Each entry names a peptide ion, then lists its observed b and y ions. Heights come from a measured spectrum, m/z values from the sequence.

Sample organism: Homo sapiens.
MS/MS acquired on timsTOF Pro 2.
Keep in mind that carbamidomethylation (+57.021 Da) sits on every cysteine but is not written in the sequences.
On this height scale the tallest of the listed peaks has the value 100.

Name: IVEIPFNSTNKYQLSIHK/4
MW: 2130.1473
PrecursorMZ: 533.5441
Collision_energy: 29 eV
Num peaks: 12
342.20 63 b3
397.26 39 y3
484.29 100 y4
552.34 93 b5
597.37 19 y5
716.88 37 y12^2
725.43 63 y6
790.41 68 y13^2
838.94 51 y14^2
888.49 97 y7
1016.59 83 y8
1115.57 46 b10

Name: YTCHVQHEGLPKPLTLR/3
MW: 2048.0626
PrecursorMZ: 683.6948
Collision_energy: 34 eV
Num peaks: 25
364.24 18 y6^2
395.17 73 b6^2
412.77 68 y7^2
463.70 89 b7^2
497.82 49 y9^2
528.22 15 b8^2
556.73 100 b9^2
562.21 15 b4
599.39 85 y5
613.27 14 b10^2
630.87 99 y11^2
661.28 73 b5
694.90 31 y12^2
727.48 49 y6
744.44 69 y13^2
789.33 31 b6
812.97 63 y14^2
824.54 55 y7
892.98 83 y15^2
926.39 34 b7
937.62 37 y8
994.64 39 y9
1055.44 46 b8
1112.46 34 b9
1123.68 62 y10

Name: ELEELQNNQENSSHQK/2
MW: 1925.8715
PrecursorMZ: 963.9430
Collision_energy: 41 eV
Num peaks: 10
372.18 44 b3
412.23 19 y3
501.22 100 b4
614.30 85 b5
700.34 19 y6
742.36 19 b6
829.38 48 y7
957.44 21 y8
970.45 81 b8
1555.71 56 y13

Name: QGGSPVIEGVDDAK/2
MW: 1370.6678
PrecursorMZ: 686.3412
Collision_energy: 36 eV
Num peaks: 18
218.15 35 y2
330.14 26 b4
333.18 20 y3
427.19 9 b5
448.20 37 y4
526.26 56 b6
547.27 59 y5
604.29 100 y6
639.35 25 b7
733.34 75 y7
825.41 11 b9
846.42 63 y8
945.49 42 y9
1042.54 56 y10
1129.57 40 y11
1154.53 21 b12
1186.59 9 y12
1243.62 49 y13

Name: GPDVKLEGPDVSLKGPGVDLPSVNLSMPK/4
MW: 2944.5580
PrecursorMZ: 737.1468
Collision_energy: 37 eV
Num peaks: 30
244.17 22 y2
270.11 58 b3
369.18 80 b4
370.20 95 b7^2
375.21 97 y3
462.24 69 y4
486.76 90 y9^2
497.27 58 b5
554.29 17 b11^2
575.32 68 y5
610.36 69 b6
650.35 42 y12^2
689.37 49 y6
718.39 19 b14^2
739.40 100 b7
746.90 73 b15^2
788.43 37 y7
795.43 95 b16^2
796.42 39 b8
875.47 69 y8
876.49 19 y17^2
930.99 95 b19^2
972.52 56 y9
987.53 39 b20^2
1008.50 36 b10
1107.57 22 b11
1194.60 41 b12
1307.68 85 b13
1492.80 17 b15
1510.79 22 y15

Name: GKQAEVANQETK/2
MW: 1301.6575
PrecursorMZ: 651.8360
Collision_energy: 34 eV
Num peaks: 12
314.18 46 b3
505.26 47 y4
514.26 25 b5
613.33 8 b6
619.30 22 y5
690.34 26 y6
789.41 38 y7
798.41 20 b8
918.45 39 y8
989.49 34 y9
1055.51 18 b10
1117.55 100 y10

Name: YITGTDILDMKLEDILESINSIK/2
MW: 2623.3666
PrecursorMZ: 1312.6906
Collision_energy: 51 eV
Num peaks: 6
651.30 62 b6
903.51 100 y8
1251.63 26 b11
1364.71 64 b12
1373.75 64 y12
1501.85 26 y13

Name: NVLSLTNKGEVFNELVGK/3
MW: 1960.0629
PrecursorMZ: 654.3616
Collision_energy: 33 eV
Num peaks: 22
214.12 47 b2
303.20 30 y3
327.20 66 b3
414.23 100 b4
416.29 65 y4
545.33 36 y5
610.34 47 y11^2
651.86 56 b12^2
659.37 38 y6
667.36 40 y12^2
717.88 20 y13^2
774.43 12 y14^2
806.44 75 y7
817.94 46 y15^2
874.48 50 y16^2
905.51 28 y8
1056.57 11 b10
1091.57 28 y10
1219.67 21 y11
1333.71 34 y12
1434.76 52 y13
1547.84 35 y14

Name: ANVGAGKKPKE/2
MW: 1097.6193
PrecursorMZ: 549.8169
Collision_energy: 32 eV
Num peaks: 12
276.16 61 y2
342.18 74 b4
373.21 43 y3
413.21 29 b5
470.24 24 b6
501.30 100 y4
629.40 29 y5
686.42 11 y6
726.43 47 b8
757.46 74 y7
814.48 47 y8
913.55 39 y9

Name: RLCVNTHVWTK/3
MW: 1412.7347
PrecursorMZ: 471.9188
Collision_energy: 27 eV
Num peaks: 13
335.69 57 y5^2
430.22 100 b3
434.24 61 y3
441.22 94 b7^2
490.76 37 b8^2
529.29 12 b4
533.31 14 y4
583.80 65 b9^2
634.32 67 b10^2
643.33 13 b5
670.37 61 y5
744.38 52 b6
980.51 28 b8

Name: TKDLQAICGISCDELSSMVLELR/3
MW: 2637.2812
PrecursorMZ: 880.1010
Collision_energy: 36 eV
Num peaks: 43
288.20 67 y2
345.18 17 b3
417.25 44 y3
458.26 11 b4
465.74 39 b8^2
524.30 63 y9^2
530.33 59 y4
586.32 55 b5
588.82 18 y10^2
594.31 27 b11^2
629.40 53 y5
646.33 15 y11^2
657.36 22 b6
726.35 51 y12^2
731.84 89 b13^2
760.44 30 y6
769.86 52 y13^2
770.44 50 b7
796.36 100 b14^2
847.47 80 y7
852.90 9 b15^2
896.42 9 b16^2
930.47 46 b8
934.50 65 y8
934.93 42 y16^2
939.93 42 b17^2
987.49 39 b9
991.47 32 y17^2
1005.45 38 b18^2
1026.99 19 y18^2
1047.59 45 y9
1054.99 17 b19^2
1091.02 8 y19^2
1100.58 44 b10
1111.53 34 b20^2
1176.05 23 b21^2
1176.63 38 y10
1187.61 14 b11
1291.66 44 y11
1347.64 27 b12
1451.69 34 y12
1538.72 32 y13
1591.71 20 b14